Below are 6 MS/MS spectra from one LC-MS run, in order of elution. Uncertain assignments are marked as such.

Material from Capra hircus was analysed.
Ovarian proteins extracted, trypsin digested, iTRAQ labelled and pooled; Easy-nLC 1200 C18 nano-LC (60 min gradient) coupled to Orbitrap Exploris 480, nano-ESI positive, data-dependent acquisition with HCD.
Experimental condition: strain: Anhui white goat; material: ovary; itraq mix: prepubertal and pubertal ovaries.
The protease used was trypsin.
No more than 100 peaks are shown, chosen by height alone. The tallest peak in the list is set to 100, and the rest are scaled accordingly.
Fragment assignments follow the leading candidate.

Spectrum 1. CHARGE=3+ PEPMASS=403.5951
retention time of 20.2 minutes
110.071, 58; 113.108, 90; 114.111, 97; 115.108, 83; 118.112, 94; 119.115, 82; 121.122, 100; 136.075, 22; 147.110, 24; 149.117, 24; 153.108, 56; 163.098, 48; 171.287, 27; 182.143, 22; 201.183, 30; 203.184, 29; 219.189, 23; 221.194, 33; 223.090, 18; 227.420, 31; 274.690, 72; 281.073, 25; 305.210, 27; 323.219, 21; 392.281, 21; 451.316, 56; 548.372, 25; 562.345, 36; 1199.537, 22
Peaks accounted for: no ion series assigned
Rank 1: unknown
Neutral mass: 1207.763 Da

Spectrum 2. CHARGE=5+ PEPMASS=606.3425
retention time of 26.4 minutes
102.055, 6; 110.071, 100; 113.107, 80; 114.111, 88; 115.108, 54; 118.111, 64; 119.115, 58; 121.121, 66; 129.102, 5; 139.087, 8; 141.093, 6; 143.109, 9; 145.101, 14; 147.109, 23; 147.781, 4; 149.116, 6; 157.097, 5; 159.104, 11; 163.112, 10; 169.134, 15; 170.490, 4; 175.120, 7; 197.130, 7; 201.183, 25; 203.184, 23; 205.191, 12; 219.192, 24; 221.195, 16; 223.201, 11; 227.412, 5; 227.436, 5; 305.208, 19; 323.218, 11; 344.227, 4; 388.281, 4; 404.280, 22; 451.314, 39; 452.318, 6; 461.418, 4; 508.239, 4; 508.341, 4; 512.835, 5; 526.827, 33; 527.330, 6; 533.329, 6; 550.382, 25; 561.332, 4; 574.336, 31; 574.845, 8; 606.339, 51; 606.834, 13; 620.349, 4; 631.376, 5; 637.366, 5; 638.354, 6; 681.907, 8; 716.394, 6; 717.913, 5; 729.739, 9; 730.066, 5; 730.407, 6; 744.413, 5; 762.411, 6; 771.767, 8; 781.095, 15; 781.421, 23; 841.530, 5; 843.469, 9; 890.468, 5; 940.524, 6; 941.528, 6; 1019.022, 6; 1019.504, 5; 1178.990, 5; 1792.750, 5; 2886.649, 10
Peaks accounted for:
m/z 451.314: y1
m/z 550.382: y2
m/z 344.227: y3^2+
m/z 841.530: y5
m/z 762.411: y12^2+
m/z 890.468: y15^2+
m/z 404.280: b1
m/z 533.329: b2
m/z 620.349: b3
m/z 526.827: b4^2+
m/z 681.907: b7^2+
m/z 729.739: b16^3+
m/z 781.095: b18^3+
m/z 102.055: E immonium
m/z 110.071: H immonium
m/z 113.107: reporter
m/z 114.111: reporter
m/z 115.108: reporter
m/z 118.111: reporter
m/z 119.115: reporter
m/z 121.121: reporter
m/z 452.318: y1 isotope
m/z 527.330: b4^2+ isotope
Rank 1: [iTRAQ8plex]-VESK[iTRAQ8plex]PVNAAEGGRPGEPGHVK[iTRAQ8plex]
Certainty: 95%
PTMs: an iTRAQ 8-plex tag on the N-terminus, an iTRAQ 8-plex tag on K4 and an iTRAQ 8-plex tag on K21 | Chemical formula: C111[13C]21H219N38[15N]3O39 | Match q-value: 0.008 | Neutral mass: 3026.676 Da

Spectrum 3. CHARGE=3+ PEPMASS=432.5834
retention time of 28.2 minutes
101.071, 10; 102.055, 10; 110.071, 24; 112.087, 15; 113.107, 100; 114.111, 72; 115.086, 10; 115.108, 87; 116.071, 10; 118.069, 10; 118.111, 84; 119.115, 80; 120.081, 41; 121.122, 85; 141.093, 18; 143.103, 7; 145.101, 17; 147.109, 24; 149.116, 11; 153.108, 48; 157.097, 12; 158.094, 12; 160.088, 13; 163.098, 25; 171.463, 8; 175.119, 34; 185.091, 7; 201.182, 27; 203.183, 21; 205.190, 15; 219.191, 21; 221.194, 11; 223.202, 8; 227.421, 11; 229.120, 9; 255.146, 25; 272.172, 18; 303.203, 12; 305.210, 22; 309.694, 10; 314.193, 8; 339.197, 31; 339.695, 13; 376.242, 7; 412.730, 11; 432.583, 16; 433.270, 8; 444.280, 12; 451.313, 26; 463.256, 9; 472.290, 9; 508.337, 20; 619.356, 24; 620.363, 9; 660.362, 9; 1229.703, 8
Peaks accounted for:
m/z 175.119: y1
m/z 272.172: y2
m/z 472.290: y4
m/z 619.356: y5
m/z 339.197: b3^2+
m/z 412.730: b4^2+
m/z 463.256: b5^2+
m/z 158.094: y1-NH3
m/z 255.146: y2-NH3
m/z 660.362: b3-NH3
m/z 432.583: prec^3+
m/z 112.087: R-NH3 immonium
m/z 305.210: whole tag
m/z 113.107: reporter
m/z 114.111: reporter
m/z 115.108: reporter
m/z 118.111: reporter
m/z 119.115: reporter
m/z 121.122: reporter
m/z 620.363: y5 isotope
Rank 1: [iTRAQ8plex]-RTDFTVPR
Certainty: 90%
PTMs: an iTRAQ 8-plex tag on the N-terminus | Chemical formula: C50[13C]7H94N17[15N]O16 | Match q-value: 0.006 | Neutral mass: 1294.728 Da

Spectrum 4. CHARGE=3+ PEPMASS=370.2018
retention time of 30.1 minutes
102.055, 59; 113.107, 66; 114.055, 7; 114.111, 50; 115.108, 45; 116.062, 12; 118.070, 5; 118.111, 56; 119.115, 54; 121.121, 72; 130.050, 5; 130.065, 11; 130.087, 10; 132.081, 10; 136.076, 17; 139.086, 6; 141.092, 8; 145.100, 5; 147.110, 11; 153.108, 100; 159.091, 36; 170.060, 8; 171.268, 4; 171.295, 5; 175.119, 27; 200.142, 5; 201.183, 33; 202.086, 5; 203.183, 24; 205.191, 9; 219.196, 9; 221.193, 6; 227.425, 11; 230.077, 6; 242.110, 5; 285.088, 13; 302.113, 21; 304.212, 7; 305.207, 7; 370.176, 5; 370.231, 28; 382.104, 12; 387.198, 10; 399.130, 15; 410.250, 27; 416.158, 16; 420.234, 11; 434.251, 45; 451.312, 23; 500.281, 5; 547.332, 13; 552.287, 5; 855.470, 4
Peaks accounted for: no ion series assigned
Rank 1: not identified
Neutral mass: 1107.584 Da

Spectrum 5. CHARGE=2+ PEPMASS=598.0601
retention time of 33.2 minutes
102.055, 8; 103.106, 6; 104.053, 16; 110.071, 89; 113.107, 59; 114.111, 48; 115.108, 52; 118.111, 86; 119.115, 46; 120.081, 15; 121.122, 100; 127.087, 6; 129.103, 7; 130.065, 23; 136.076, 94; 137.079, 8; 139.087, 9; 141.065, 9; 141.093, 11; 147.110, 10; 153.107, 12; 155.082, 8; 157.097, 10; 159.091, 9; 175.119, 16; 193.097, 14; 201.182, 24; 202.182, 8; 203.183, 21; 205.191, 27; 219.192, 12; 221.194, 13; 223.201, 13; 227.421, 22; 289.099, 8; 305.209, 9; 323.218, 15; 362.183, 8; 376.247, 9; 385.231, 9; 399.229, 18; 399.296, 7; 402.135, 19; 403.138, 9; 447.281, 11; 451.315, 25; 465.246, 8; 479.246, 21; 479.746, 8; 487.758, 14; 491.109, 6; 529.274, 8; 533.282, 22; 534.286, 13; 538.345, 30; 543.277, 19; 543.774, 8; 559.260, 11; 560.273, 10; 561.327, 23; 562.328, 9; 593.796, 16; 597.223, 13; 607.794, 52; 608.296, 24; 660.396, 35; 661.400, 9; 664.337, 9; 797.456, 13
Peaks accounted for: no ion series assigned
Rank 1: unidentified
Neutral mass: 1194.106 Da

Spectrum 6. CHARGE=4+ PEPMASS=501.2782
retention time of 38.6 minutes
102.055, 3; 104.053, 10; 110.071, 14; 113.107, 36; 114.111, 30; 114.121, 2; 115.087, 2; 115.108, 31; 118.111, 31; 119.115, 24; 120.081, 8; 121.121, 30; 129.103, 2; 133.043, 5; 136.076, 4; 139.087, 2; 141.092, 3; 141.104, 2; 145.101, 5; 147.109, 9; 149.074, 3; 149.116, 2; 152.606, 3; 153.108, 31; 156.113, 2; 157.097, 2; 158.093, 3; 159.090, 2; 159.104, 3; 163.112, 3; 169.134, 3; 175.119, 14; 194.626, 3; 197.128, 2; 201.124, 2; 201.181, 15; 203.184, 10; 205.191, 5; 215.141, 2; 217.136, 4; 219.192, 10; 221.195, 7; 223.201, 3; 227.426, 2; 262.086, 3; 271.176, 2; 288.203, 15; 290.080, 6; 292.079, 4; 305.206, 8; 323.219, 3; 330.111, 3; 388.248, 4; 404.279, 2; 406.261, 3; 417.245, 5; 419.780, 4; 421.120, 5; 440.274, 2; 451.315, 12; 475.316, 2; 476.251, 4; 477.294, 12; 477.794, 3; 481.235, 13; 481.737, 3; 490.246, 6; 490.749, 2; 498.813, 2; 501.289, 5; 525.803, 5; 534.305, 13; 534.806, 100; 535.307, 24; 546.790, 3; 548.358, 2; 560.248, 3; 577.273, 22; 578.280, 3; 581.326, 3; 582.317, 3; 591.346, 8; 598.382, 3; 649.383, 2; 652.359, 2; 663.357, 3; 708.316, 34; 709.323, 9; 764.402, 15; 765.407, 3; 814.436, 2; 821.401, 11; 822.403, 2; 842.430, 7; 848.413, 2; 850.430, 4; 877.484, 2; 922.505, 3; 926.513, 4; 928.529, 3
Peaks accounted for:
m/z 175.119: y1
m/z 288.203: y2
m/z 417.245: y3
m/z 577.273: y4
m/z 708.316: y5
m/z 821.401: y6
m/z 406.261: b1
m/z 419.780: b2^2+
m/z 477.294: b3^2+
m/z 534.806: b4^2+
m/z 591.346: b5^2+
m/z 158.093: y1-NH3
m/z 271.176: y2-NH3
m/z 560.248: y4-NH3
m/z 525.803: b4-H2O^2+
m/z 262.086: int(C[Carbamidomethyl]E-CO)
m/z 290.080: int(C[Carbamidomethyl]E)
m/z 292.079: int(MC[Carbamidomethyl])
m/z 421.120: int(MC[Carbamidomethyl]E)
m/z 663.357: int(K[iTRAQ8plex]DD)
m/z 102.055: E immonium
m/z 104.053: M immonium
m/z 133.043: C(cam) immonium
m/z 113.107: reporter
m/z 114.111: reporter
m/z 114.121: reporter
m/z 115.108: reporter
m/z 118.111: reporter
m/z 119.115: reporter
m/z 121.121: reporter
m/z 477.794: b3^2+ isotope
m/z 535.307: b4^2+ isotope
m/z 578.280: y4 isotope
m/z 709.323: y5 isotope
m/z 822.403: y6 isotope
Rank 1: [iTRAQ8plex]-TK[iTRAQ8plex]DDIIMC[Carbamidomethyl]EIR
Certainty: 99%
PTMs: an iTRAQ 8-plex tag on the N-terminus, an iTRAQ 8-plex tag on K2 and carbamidomethylation on C8 | Chemical formula: C71[13C]14H148N22[15N]2O26S2 | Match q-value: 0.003 | Neutral mass: 2001.084 Da